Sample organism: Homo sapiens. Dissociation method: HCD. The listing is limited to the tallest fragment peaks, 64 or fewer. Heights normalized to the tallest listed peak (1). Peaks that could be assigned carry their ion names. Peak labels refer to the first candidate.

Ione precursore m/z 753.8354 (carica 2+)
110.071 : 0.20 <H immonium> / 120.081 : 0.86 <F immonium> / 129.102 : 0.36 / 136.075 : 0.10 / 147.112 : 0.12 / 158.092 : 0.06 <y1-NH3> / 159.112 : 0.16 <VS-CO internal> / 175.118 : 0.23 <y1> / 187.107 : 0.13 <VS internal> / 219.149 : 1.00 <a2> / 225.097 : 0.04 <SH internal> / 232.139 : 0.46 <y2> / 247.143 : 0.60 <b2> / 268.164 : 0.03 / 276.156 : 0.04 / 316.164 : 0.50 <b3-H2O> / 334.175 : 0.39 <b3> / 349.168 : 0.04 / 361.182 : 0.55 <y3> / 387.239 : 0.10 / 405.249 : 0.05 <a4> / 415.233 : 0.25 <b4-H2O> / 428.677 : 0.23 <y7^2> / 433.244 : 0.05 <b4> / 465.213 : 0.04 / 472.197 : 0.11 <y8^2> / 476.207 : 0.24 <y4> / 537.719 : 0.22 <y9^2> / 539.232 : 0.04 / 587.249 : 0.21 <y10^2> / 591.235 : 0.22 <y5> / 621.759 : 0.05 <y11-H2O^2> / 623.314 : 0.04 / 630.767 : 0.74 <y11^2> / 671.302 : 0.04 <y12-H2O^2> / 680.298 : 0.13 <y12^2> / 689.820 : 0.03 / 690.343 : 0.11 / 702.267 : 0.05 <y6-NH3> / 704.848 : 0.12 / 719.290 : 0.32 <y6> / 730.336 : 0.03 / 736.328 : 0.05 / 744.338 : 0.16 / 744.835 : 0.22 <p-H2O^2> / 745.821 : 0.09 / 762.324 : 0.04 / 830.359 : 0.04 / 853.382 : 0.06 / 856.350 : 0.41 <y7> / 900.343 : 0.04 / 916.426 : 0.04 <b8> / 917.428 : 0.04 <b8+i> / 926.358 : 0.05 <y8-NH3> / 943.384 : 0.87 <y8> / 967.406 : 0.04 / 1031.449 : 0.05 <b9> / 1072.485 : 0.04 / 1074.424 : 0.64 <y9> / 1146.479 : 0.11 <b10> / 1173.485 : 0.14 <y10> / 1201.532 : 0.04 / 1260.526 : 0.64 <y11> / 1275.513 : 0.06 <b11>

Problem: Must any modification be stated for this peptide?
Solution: Negative.

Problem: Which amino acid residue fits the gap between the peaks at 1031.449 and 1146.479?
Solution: The distance between the peaks is 115.030, which fits the residue mass of aspartate (D), 115.027.

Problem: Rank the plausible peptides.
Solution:
  FVSVMSHQDDEGR (0.99)

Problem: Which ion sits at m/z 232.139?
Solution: The signal at m/z 232.139 corresponds to y2, namely the last 2 residues (GR), charge 1+.